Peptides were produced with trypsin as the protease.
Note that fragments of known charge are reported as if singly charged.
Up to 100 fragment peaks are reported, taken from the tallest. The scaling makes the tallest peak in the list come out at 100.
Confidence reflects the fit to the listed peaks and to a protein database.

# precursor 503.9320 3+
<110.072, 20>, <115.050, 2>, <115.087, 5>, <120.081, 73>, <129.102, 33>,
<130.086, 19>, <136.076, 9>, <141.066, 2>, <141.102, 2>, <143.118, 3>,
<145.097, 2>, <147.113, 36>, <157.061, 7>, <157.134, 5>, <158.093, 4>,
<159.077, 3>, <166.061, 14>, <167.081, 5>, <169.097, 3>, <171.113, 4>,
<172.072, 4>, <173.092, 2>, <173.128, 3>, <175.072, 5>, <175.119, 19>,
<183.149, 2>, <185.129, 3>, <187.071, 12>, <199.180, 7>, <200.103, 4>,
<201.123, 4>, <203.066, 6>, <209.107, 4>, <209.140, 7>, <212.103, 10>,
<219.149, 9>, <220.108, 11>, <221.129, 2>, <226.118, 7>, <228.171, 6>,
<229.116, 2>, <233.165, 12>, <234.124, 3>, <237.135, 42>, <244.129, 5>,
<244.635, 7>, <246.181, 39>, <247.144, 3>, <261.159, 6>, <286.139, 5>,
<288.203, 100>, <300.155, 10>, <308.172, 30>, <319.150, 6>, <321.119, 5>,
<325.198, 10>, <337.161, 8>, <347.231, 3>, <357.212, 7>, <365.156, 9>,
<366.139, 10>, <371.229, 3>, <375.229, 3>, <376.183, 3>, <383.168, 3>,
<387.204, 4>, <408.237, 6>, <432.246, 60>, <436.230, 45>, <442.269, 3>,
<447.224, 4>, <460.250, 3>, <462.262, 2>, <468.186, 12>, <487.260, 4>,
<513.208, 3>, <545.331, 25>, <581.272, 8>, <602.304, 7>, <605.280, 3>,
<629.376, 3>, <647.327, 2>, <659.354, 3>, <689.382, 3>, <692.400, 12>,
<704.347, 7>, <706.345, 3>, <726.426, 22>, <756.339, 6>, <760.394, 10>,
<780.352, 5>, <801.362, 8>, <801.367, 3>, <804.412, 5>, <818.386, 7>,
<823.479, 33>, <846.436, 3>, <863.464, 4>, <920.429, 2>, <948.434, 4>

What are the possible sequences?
{"VHAQPNGNFIGEVK": 0.99}

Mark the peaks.
110.07 = imm H | 120.08 = imm F | 129.10 = y1-H2O+ | 130.09 = y1-NH3+ | 143.12 = internal IG-CO | 147.11 = y1+ | 159.08 = internal GE-CO | 171.11 = internal IG | 172.07 = internal NG | 187.07 = internal GE | 200.10 = internal AQ | 201.12 = internal EV-CO | 209.14 = a2+ | 212.10 = internal PN | 226.12 = internal QP | 228.17 = y2-H2O+ | 229.12 = internal EV | 233.17 = internal FI-CO | 237.14 = b2+ | 246.18 = y2+ | 261.16 = internal FI | 286.14 = internal GEV | 300.16 = internal IGE | 308.17 = b3+ | 337.16 = internal HAQ | 357.21 = y3-H2O+ | 383.17 = internal PNGN | 408.24 = a4+ | 432.25 = y4+ | 436.23 = b4+ | 447.22 = internal FIGE | 545.33 = y5+ | 647.33 = b6+ | 692.40 = y6+ | 704.35 = b7+ | 801.36 = b8-NH3+ | 818.39 = b8+ | 846.44 = y8-NH3+ | 863.46 = y8+ | 948.43 = b9-NH3+